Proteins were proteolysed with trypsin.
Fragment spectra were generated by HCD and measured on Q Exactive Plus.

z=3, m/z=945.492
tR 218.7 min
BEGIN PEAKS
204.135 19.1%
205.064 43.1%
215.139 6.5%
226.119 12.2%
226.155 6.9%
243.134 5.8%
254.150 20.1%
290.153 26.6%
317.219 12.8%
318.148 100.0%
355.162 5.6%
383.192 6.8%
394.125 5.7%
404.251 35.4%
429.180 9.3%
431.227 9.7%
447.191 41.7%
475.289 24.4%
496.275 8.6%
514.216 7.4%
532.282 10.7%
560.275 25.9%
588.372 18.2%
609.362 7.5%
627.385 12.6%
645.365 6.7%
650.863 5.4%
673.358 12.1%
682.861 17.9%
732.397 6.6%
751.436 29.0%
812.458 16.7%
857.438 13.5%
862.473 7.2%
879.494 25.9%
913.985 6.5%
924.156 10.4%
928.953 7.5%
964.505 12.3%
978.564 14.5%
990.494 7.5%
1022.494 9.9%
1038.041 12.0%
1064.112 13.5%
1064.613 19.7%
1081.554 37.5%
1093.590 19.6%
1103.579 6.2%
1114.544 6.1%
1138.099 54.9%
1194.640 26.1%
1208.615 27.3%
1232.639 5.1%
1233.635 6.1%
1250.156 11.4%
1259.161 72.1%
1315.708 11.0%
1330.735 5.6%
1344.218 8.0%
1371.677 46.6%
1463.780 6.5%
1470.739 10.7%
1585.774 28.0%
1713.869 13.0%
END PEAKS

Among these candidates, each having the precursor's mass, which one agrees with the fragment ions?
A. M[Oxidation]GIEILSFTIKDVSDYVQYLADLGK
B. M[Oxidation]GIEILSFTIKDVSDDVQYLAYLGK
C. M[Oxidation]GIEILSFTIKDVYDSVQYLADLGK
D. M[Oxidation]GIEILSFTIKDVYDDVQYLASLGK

Answer: D

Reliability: 99%
Assignments: y2 at 204.135; y3 at 317.219; y4 at 404.251; y5 at 475.289; y6 at 588.372; y7 at 751.436; y8 at 879.494; y9 at 978.564; y10 at 1093.590; y11 at 1208.615; y12 at 1371.677; y13 at 1470.739; y14 at 1585.774; y15 at 1713.869; y15²⁺ at 857.438; y16²⁺ at 913.985; y17²⁺ at 964.505; y18²⁺ at 1038.041; y19²⁺ at 1081.554; y20²⁺ at 1138.099; y21²⁺ at 1194.640; y22²⁺ at 1259.161; y23²⁺ at 1315.708; y24²⁺ at 1344.218; b2 at 205.064; b3 at 318.148; b4 at 447.191; b5 at 560.275; b6 at 673.358; b12²⁺ at 682.861; b13 at 1463.780; b13²⁺ at 732.397; b16²⁺ at 928.953; y8-NH3 at 862.473; y22-H2O²⁺ at 1250.156; b3-CH4SO at 254.150; b4-CH4SO at 383.192; b4-H2O at 429.180; b5-CH4SO at 496.275; b6-CH4SO at 609.362; b9-H2O at 990.494; b10-H2O at 1103.579; a3 at 290.153; a5 at 532.282; a6 at 645.365; parent-CH4SO³⁺ at 924.156; int TI at 215.139; int IE at 243.134; int YDD at 394.125